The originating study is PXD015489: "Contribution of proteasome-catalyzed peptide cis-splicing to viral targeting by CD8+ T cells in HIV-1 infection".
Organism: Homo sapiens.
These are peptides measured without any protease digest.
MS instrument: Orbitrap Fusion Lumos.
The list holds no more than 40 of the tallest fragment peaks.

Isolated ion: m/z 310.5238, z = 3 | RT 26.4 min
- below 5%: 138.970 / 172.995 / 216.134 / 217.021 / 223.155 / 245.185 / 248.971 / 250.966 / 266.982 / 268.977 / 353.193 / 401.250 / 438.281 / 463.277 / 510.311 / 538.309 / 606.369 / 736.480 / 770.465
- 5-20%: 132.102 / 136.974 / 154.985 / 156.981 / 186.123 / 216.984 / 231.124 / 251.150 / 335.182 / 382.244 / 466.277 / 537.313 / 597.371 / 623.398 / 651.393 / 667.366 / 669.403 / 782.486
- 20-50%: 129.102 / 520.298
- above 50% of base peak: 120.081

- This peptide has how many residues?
  The peptide is 8 residues long.

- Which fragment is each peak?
  132.102 y(1), 245.185 y(2), 382.244 y(3), 597.371 y(5), 782.486 y(7), 667.366 b(6)-H2O, 335.182 int(SKH-H2O), 353.193 int(SKH), 401.250 int(GKSK), 466.277 int(SKHL), 120.081 imm(F)

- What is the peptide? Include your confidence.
  FGKSKHLL
Probability: 98%

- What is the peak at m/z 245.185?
  m/z 245.185, ion y(2), the last 2 residues (LL), charge 1+.

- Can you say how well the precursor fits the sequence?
  The computed m/z is 310.5238; the error is therefore +0.1 ppm.

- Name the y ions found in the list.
  y1, y2, y3, y5 and y7.

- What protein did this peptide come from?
  Zinc finger protein 460 (ZNF460, Q14592), residues 205 to 212.